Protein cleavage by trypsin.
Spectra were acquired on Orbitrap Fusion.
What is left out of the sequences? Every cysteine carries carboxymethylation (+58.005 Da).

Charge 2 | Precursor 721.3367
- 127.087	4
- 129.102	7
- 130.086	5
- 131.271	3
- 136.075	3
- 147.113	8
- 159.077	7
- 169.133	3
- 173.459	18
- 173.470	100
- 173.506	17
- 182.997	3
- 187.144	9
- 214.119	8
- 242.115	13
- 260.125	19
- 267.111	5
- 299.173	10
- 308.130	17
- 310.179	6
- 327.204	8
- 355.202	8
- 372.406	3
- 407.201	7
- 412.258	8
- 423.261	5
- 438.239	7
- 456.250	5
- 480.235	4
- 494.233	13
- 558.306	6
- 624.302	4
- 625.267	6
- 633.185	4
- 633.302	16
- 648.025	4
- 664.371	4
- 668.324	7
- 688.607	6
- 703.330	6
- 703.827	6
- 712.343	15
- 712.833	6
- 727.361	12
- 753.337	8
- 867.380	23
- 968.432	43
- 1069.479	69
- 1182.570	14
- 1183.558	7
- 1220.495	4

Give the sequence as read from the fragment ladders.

For precursor m/z 721.3367 and charge 2+: neutral mass 1440.659 Da.

We read the y series from the C-terminus, starting from water plus a proton (19.018):
y1 147.113: +128.095 = K
y2 308.130: +161.017 = C(+58.01)
y3 407.201: +99.071 = V
y4 494.233: +87.032 = S
y5 625.267: +131.034 = M
y6 753.337: +128.070 = Q
y7 867.380: +114.043 = N
y8 968.432: +101.052 = T
y9 1069.479: +101.047 = T
y10 1182.570: +113.091 = L/I
Spacing between the final y ion and MH+: 259.10 = a mass that would fit M + Q

b ions: N-terminus first, starting mass one proton (1.007):
b2 159.077: +158.070 = a mass that would fit A + S, or G + T
b3 260.125: +101.048 = T

Result: [158.070 Da]TLTTNQMSVCK, incomplete where a mass is shown. Each L may be isoleucine.

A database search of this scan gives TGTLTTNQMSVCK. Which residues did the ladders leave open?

The gap of 158.070 is TG, calculated 158.069.
Calculated mass 1440.659 Da; observed 1440.659 Da.

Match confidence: almost certain
Assignments: y9 (1069.479), y8 (968.432), y7 (867.380), b3 (260.125), y2 (308.130), y11-H2O^2 (633.302), parent-H2O^2 (712.343), y10 (1182.570), b3-H2O (242.115), y4 (494.233), y1 (147.113), b4-H2O (355.202), y6 (753.337), y3 (407.201), y1-H2O (129.102), b2 (159.077), y5 (625.267), parent-NH3^2 (712.833), b5-H2O (456.250), y1-NH3 (130.086)